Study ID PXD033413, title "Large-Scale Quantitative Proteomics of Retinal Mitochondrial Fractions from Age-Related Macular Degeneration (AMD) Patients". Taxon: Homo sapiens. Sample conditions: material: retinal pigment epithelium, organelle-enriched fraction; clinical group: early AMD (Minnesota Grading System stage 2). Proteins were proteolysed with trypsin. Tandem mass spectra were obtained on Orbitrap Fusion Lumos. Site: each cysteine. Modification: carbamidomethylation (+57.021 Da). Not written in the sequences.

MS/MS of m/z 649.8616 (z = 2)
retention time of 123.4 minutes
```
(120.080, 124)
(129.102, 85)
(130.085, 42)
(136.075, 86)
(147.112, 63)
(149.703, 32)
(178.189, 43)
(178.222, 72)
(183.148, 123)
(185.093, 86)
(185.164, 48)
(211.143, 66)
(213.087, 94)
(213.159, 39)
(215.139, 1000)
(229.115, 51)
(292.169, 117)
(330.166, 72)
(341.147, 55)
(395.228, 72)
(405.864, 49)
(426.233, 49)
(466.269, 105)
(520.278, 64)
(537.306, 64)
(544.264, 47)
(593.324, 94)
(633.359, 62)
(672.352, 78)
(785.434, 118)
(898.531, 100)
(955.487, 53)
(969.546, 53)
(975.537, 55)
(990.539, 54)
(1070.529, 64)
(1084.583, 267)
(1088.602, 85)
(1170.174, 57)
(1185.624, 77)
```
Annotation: y2 +PV at 215.139, y3 +D at 330.166, b6 at 672.352, b7 +L at 785.434, b8 +L at 898.531, b9 +A at 969.546, b10 +D at 1084.583, internal DP-CO at 185.093, internal DP at 213.087, internal LD at 229.115
ID: KLDVTDLLADPV
ID confidence: likely